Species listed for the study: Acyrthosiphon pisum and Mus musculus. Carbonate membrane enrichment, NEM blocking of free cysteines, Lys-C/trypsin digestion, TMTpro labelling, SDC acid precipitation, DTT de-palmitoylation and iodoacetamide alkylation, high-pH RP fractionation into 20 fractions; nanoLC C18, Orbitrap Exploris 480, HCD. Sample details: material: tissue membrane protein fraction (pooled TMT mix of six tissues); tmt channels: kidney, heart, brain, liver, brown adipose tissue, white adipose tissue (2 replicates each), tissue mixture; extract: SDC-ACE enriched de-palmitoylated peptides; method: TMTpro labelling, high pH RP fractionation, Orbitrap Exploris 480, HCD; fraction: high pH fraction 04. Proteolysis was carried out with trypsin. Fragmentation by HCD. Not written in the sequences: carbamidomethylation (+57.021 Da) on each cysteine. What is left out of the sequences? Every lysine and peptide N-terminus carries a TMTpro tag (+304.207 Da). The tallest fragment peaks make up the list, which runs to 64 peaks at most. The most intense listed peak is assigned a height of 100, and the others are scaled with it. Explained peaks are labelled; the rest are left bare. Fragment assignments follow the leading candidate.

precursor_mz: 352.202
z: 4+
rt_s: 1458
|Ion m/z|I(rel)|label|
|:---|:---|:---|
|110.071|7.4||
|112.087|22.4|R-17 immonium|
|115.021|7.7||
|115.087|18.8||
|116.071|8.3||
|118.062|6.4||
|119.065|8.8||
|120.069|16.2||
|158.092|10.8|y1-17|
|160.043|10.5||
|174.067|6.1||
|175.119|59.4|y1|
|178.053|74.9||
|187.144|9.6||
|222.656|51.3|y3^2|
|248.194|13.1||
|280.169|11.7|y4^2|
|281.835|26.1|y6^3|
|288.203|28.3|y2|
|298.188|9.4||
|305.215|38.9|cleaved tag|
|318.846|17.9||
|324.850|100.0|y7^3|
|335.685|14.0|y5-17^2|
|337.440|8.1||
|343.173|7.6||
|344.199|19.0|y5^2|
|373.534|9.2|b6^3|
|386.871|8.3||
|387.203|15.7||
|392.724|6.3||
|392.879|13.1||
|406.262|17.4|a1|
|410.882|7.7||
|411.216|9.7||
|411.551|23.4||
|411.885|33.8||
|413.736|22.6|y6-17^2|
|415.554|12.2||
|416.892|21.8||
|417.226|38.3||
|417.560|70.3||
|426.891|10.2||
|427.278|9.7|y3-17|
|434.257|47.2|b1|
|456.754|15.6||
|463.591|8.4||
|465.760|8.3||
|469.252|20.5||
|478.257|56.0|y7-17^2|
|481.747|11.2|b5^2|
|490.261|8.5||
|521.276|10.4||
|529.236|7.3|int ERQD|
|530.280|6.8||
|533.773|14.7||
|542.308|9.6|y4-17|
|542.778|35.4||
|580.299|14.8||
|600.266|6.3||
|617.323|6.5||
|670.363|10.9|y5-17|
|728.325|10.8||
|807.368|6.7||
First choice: EERQDRLR (0.98)
Mods: only the fixed ones; Formula: C51[13C]7H101N19[15N]2O19; Calculated mass: 1404.7758 Da; Explained intensity: 46%; Backbone bonds with an ion: 7 of 7; Observed mass: 1404.779 Da